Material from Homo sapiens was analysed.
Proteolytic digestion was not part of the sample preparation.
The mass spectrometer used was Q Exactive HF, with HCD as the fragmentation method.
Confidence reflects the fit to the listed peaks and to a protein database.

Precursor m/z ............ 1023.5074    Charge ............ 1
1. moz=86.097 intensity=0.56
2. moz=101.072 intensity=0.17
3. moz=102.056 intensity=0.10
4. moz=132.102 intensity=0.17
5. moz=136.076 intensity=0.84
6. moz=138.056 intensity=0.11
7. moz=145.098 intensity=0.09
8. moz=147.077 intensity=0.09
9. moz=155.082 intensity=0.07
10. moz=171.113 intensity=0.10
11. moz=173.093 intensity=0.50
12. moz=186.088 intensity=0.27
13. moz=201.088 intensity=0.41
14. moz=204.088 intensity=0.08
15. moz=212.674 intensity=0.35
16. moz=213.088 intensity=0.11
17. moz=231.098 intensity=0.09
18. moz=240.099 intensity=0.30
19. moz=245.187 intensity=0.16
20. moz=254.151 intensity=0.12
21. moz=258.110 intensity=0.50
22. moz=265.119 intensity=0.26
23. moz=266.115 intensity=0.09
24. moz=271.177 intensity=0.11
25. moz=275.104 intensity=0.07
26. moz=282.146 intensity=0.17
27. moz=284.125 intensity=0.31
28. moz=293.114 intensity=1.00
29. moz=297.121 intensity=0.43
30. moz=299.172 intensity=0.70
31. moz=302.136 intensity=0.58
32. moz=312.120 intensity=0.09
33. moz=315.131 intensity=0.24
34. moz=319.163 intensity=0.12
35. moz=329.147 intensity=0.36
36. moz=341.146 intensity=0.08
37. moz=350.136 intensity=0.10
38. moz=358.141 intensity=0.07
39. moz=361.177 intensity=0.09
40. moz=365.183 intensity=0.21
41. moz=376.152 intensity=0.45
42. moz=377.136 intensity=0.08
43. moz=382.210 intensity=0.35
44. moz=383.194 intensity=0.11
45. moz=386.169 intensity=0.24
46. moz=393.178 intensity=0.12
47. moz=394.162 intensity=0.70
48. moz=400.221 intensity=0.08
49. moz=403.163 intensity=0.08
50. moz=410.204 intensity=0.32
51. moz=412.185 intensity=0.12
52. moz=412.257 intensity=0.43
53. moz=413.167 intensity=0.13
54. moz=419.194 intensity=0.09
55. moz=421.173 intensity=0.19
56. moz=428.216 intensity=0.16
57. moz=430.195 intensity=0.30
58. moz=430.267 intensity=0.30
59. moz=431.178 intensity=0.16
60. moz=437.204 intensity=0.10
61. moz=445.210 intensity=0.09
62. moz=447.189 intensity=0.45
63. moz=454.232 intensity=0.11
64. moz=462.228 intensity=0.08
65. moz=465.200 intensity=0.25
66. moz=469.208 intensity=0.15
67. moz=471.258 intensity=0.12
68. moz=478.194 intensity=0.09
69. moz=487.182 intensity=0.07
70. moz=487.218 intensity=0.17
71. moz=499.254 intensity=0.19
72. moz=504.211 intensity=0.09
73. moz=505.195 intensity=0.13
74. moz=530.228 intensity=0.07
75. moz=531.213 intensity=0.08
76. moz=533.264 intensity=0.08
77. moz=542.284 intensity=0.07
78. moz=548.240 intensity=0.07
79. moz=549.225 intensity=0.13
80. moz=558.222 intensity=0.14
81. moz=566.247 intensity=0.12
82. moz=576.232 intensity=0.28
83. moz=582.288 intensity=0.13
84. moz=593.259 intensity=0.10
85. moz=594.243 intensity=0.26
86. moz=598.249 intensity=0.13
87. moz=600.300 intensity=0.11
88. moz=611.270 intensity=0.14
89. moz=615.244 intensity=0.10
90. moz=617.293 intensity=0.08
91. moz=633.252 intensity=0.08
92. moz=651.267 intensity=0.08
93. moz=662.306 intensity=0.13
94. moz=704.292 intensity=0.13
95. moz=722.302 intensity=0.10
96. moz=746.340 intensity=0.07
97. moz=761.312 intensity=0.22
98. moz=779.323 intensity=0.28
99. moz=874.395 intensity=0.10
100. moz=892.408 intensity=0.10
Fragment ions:
b2+	293.114
imm(Y)	136.076
QGL internal	299.172
b3+	394.162
ETA internal	302.136
imm(L/I)	86.097
b4-H2O+	447.189
y4-H2O+	412.257
EQG-H2O internal	297.121
AEQ internal	329.147
ETA-H2O internal	284.125
TAEQ internal	430.195
y4+	430.267
b5-H2O+	576.232
b7+	779.323
a2+	265.119
b5+	594.243
b4+	465.200
EQG internal	315.131
AEQG internal	386.169
b7-H2O+	761.312
imm(Q)	101.072
y1+	132.102
ETAE internal	431.178
y2+	245.187
EQGL internal	428.216
b6-H2O+	704.292
a5+	566.247
imm(E)	102.056
b8+	892.408
b8-H2O+	874.395
a4+	437.204
b6+	722.302
y5-NH3+	542.284
First choice: YETAEQGLL
Confidence: 99%
Modified residues: none | Monoisotopic mass: 1022.4920 Da | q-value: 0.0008 | Order taken from the database: Y1-E2